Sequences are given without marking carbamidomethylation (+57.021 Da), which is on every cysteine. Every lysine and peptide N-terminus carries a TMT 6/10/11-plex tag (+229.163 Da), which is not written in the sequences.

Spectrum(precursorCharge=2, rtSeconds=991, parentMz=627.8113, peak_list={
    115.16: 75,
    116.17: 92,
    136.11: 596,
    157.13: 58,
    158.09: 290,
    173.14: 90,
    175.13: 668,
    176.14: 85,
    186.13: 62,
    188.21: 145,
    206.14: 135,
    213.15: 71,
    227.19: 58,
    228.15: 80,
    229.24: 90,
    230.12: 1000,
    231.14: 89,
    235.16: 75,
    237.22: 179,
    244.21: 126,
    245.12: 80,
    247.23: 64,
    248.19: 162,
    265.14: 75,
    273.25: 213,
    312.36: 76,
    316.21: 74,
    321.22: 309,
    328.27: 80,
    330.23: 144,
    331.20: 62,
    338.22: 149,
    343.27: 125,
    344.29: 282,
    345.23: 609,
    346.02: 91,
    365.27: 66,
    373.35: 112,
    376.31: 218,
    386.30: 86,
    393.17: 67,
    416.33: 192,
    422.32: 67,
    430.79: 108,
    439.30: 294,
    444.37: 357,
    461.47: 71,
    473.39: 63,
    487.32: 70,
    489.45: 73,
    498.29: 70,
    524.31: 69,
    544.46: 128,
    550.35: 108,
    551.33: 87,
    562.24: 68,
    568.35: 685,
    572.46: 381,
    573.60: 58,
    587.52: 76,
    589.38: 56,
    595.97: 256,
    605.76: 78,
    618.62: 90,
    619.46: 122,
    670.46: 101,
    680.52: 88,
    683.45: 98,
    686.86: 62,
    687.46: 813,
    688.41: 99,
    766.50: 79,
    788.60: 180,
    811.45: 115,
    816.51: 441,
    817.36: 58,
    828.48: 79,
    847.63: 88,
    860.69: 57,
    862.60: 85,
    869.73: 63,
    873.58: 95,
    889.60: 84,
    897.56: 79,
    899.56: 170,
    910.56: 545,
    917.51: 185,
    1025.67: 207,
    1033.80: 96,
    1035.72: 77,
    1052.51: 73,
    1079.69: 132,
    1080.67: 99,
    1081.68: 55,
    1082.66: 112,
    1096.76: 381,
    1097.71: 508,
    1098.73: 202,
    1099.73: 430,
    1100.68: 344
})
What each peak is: y1 175.13; y2 338.22; y3 439.30; y4 568.35; y5 683.45; y6 811.45; y7 910.56; b1 345.23; b2 444.37; b3 572.46; b4 687.46; b5 816.51; b6 917.51; y1-H2O 157.13; y2-NH3 321.22; y3-NH3 422.32; y4-H2O 550.35; b4-NH3 670.46; b6-H2O 899.56; a2 416.33; a3 544.46; immonium Y 136.11; b3 isotope 573.60; b4 isotope 688.41; b5 isotope 817.36
Interpretation: DVQDETYR
Estimated confidence: secure
Modifications: only the fixed ones; Theoretical neutral mass: 1253.6091 Da; Error: -0.8 ppm; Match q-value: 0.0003; Stretches of unproven order: none

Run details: The sample originates from Homo sapiens. The proteins were cleaved with trypsin. The mass spectrometer used was Orbitrap Fusion, with HCD as the fragmentation method. Expect fragment mass errors of up to 0.5 m/z.